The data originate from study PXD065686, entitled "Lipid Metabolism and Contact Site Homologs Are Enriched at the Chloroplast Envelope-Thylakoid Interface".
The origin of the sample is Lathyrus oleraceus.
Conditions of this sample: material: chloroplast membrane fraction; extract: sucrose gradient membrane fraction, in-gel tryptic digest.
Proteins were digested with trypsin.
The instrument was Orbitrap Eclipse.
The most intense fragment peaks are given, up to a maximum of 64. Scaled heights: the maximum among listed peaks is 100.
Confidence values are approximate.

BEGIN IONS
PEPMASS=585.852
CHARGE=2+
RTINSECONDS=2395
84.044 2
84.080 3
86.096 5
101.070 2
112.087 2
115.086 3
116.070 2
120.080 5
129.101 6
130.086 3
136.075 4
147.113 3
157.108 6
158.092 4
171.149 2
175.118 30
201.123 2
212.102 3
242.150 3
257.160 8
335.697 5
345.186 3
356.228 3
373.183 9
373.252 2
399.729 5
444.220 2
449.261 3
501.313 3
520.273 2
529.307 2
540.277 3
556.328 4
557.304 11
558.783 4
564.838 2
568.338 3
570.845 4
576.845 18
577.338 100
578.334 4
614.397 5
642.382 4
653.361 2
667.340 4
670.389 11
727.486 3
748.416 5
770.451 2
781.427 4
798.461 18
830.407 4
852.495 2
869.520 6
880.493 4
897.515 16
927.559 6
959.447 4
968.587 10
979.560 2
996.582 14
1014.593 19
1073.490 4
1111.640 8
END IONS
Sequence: RSEALLQVVR
Certainty: very high
Modified residues: none
Molecular formula: C50H91N17O15
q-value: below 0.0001
Peak annotations:
* 84.04 = immonium E-H2O
* 86.10 = immonium L/I
* 101.07 = immonium Q
* 112.09 = immonium R-NH3
* 157.11 = y1-H2O
* 158.09 = y1-NH3
* 175.12 = y1
* 242.15 = int. LQ
* 257.16 = y2-NH3
* 335.70 = b6++
* 345.19 = a3
* 356.23 = y3-NH3
* 373.18 = b3
* 373.25 = y3
* 399.73 = b7++
* 444.22 = b4
* 449.26 = b8++
* 501.31 = y4
* 529.31 = a5
* 540.28 = b5-NH3
* 557.30 = b5
* 576.85 = p-H2O++
* 577.34 = p-NH3++
* 614.40 = y5
* 653.36 = b6-NH3
* 670.39 = b6
* 727.49 = y6
* 781.43 = b7-NH3
* 869.52 = a8
* 880.49 = b8-NH3
* 897.52 = b8
* 927.56 = y8
* 968.59 = a9
* 979.56 = b9-NH3
* 996.58 = b9
* 1014.59 = y9